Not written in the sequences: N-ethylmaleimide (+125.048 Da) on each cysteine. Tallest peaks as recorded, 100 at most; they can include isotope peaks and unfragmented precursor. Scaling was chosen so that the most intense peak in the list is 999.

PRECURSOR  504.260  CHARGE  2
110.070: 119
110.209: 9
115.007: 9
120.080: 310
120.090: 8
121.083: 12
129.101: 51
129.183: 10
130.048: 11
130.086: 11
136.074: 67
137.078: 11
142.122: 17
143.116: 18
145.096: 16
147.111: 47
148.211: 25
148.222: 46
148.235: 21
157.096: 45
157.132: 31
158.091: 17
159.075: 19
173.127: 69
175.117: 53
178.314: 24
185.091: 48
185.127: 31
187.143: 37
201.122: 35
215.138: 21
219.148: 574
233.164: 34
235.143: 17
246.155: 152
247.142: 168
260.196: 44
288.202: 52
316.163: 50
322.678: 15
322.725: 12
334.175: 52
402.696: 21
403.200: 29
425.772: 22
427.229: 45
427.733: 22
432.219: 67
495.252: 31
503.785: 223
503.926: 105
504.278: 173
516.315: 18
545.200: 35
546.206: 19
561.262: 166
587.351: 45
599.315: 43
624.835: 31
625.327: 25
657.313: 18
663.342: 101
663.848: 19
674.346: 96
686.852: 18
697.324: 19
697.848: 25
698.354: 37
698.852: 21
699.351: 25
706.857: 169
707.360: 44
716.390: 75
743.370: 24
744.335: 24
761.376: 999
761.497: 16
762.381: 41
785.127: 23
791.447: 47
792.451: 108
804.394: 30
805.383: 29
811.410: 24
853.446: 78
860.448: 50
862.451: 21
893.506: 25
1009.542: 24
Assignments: 175.117 = y1 | 246.155 = y2 | 432.219 = y4 | 561.262 = y5 | 674.346 = y6 | 761.376 = y7 | 860.448 = y8 | 247.142 = b2 | 334.175 = b3 | 158.091 = y1-NH3 | 657.313 = y6-NH3 | 743.370 = y7-H2O | 316.163 = b3-H2O | 219.148 = a2 | 495.252 = p-H2O^2+ | 173.127 = internal-SL-CO | 201.122 = internal-SL | 120.080 = immonium F | 121.083 = immonium F iso1 | 762.381 = y7 iso1
Proposed peptide: FVSLEADAR
How sure: 0.99
Modifications: none
Elemental formula: C44H70N12O15
Monoisotopic mass: 1006.5084 Da
Explained intensity: 52%
Bonds covered: 7 of 8
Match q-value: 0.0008

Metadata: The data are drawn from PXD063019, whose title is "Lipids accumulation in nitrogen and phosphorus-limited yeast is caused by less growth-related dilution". The study's record names Yarrowia lipolytica and Rhodotorula toruloides. Proteolysis: trypsin. Peptide fragmentation: HCD.